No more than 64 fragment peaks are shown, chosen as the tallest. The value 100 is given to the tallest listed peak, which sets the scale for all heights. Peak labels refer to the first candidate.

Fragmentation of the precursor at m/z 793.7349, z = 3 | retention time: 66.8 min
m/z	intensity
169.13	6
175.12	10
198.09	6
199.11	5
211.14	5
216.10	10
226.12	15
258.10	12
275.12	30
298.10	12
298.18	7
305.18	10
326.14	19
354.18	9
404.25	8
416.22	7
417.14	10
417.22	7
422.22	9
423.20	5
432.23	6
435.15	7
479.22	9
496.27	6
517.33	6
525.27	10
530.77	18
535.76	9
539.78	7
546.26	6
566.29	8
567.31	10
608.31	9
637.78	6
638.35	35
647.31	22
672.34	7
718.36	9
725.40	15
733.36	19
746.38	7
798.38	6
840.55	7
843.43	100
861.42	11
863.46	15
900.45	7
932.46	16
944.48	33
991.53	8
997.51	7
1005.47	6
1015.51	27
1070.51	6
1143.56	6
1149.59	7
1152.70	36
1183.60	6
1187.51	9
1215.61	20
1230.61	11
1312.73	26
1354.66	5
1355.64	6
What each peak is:
175.12,y1
417.22,y4
546.26,y5
647.31,y6
746.38,y7
843.43,y8
422.22,y8(2+)
944.48,y9
1015.51,y10
1143.56,y11
1230.61,y12
211.14,b2
298.18,b3
567.31,b6
638.35,b7
863.46,b9
991.53,b10
1149.59,b12
997.51,y10-H2O
198.09,int. QS-H2O
199.11,int. PT
216.10,int. QS
226.12,int. PQ
354.18,int. PQQ
525.27,int. PSPTAA
566.29,int. PTAAPQ
Best hit: LPSPTAAPQQSASQATPVTQ(+0.98)GQGR
Reliability: 0.95
Formula: C99H163N31O37 | Error: +0.1 ppm | Share of listed intensity explained: 48% | Bond coverage: 16 of 23 | Measured neutral mass: 2378.183 Da | Order taken from the database: L1-P2, P4-A6, P8-Q9, S11-A12, G21-G23

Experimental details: The sample was prepared from Mus musculus. Sample details: genotype: wild type. Digestion protease: trypsin. MS/MS on Q Exactive Plus, fragmentation by HCD.